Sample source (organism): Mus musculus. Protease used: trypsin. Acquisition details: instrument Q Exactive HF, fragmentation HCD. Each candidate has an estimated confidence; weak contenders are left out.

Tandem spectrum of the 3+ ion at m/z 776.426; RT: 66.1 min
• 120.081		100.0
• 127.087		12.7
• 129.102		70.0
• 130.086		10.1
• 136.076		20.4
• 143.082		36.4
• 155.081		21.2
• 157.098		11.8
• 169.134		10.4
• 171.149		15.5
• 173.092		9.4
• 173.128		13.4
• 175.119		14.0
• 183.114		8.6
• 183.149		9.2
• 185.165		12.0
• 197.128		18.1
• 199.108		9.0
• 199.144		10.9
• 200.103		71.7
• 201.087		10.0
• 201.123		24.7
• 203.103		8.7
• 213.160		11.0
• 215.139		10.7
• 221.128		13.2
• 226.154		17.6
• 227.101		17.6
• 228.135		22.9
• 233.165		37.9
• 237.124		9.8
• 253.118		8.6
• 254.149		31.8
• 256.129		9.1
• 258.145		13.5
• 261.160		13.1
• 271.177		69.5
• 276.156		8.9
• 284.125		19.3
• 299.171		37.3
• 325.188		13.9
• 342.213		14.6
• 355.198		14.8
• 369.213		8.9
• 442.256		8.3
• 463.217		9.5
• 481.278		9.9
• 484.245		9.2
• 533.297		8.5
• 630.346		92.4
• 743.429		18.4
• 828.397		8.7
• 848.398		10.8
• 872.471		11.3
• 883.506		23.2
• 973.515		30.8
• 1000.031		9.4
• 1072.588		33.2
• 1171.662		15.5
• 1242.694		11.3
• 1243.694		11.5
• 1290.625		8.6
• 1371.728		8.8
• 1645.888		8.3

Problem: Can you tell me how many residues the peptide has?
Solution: Number of residues: 23.

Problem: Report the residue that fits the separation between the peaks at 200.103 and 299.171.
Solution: A residue mass of 99.068, that of valine (V), matches the observed gap of 99.068.

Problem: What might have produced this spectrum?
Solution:
1. AAGVASLLTTAEAVVTEIPKEEK, probability 99%

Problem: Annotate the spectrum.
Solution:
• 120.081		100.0 n/a
• 127.087		12.7 n/a
• 129.102		70.0 y1-H2O
• 130.086		10.1 y1-NH3
• 136.076		20.4 n/a
• 143.082		36.4 b2
• 155.081		21.2 n/a
• 157.098		11.8 n/a
• 169.134		10.4 n/a
• 171.149		15.5 n/a
• 173.092		9.4 n/a
• 173.128		13.4 n/a
• 175.119		14.0 n/a
• 183.114		8.6 n/a
• 183.149		9.2 n/a
• 185.165		12.0 n/a
• 197.128		18.1 n/a
• 199.108		9.0 n/a
• 199.144		10.9 n/a
• 200.103		71.7 b3
• 201.087		10.0 n/a
• 201.123		24.7 n/a
• 203.103		8.7 y3++
• 213.160		11.0 n/a
• 215.139		10.7 n/a
• 221.128		13.2 n/a
• 226.154		17.6 n/a
• 227.101		17.6 n/a
• 228.135		22.9 AGV internal
• 233.165		37.9 n/a
• 237.124		9.8 n/a
• 253.118		8.6 n/a
• 254.149		31.8 n/a
• 256.129		9.1 n/a
• 258.145		13.5 y2-H2O
• 261.160		13.1 n/a
• 271.177		69.5 a4
• 276.156		8.9 y2
• 284.125		19.3 n/a
• 299.171		37.3 b4
• 325.188		13.9 n/a
• 342.213		14.6 n/a
• 355.198		14.8 PKE internal
• 369.213		8.9 n/a
• 442.256		8.3 n/a
• 463.217		9.5 n/a
• 481.278		9.9 n/a
• 484.245		9.2 n/a
• 533.297		8.5 y4
• 630.346		92.4 y5
• 743.429		18.4 y6
• 828.397		8.7 n/a
• 848.398		10.8 n/a
• 872.471		11.3 y7
• 883.506		23.2 n/a
• 973.515		30.8 y8
• 1000.031		9.4 n/a
• 1072.588		33.2 y9
• 1171.662		15.5 y10
• 1242.694		11.3 y11
• 1243.694		11.5 y11 isotope
• 1290.625		8.6 n/a
• 1371.728		8.8 y12
• 1645.888		8.3 n/a

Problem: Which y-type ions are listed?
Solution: y2, y3, y4, y5, y6, y7, y8, y9, y10, y11 and y12.

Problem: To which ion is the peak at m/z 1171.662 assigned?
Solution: m/z 1171.662 represents y10, namely the last 10 residues (VVTEIPKEEK), charge 1+.

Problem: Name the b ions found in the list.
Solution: b2, b3 and b4.